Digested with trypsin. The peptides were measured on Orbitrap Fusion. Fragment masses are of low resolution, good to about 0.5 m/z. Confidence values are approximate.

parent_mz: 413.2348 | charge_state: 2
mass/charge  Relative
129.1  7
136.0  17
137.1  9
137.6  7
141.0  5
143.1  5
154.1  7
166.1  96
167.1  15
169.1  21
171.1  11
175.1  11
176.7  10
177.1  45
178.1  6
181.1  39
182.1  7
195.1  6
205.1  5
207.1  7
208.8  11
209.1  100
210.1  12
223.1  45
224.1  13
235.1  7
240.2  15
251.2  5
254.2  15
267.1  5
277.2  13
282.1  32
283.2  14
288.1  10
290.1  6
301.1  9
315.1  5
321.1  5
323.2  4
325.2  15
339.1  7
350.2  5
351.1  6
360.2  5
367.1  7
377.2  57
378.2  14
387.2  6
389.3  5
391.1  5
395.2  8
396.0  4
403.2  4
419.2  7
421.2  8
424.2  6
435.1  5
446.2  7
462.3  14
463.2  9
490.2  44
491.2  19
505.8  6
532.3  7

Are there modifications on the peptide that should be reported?
No modifications to list.

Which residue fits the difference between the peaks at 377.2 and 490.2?
Spacing 113.0 -> leucine or isoleucine (L/I), residue mass 113.1.

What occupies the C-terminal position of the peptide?
F = phenylalanine.

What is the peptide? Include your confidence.
HAPAILGF
Reliability: 0.95
Close rivals: none in contention

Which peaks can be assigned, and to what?
166.1: y1, 181.1: a2, 205.1: y2-H2O, 209.1: b2, 223.1: y2, 288.1: b3-H2O, 377.2: b4, 378.2: b4+i, 490.2: b5, 491.2: b5+i

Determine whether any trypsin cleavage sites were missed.
The peptide contains none.

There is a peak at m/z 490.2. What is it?
m/z 490.2: b5, the first 5 residues (HAPAI), charge 1+.

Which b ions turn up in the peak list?
b2, b4 and b5.

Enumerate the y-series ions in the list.
y1 and y2.